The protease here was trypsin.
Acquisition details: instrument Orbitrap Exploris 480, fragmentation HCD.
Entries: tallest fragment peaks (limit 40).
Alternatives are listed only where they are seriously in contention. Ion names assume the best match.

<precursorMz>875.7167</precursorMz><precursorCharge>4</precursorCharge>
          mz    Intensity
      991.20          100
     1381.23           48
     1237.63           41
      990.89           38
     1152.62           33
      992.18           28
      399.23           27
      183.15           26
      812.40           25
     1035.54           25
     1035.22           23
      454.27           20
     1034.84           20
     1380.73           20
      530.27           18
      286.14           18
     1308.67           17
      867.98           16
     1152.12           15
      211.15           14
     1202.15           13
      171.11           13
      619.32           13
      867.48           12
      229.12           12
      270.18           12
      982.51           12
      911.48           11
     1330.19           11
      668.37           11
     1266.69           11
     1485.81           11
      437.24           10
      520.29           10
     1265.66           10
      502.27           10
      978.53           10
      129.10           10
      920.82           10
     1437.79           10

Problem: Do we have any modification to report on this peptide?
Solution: No reportable modification.

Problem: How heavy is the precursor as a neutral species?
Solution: 3498.838 Da, the result of (m/z minus 1.00728) times 4.

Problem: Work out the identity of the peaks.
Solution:
* 520.29 = y4
* 812.40 = y6
* 911.48 = y7
* 982.51 = y8
* 1237.63 = y11
* 619.32 = y11^2+
* 1308.67 = y12
* 978.53 = y17^2+
* 1152.12 = y20^2+
* 1330.19 = y23^2+
* 1380.73 = y24^2+
* 920.82 = y24^3+
* 1485.81 = y26^2+
* 171.11 = b2
* 270.18 = b3
* 399.23 = b4
* 530.27 = b5
* 1035.54 = y9-18
* 502.27 = a5
* 286.14 = int. GVE
* 668.37 = int. PITEQV
* 1152.62 = y20^2+ isotope
* 1381.23 = y24^2+ isotope

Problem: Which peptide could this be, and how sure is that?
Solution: LGVEMPITEQVYAILYKDKAPSAAVYELMTR
Confidence: 0.99
Not ruled out: n/a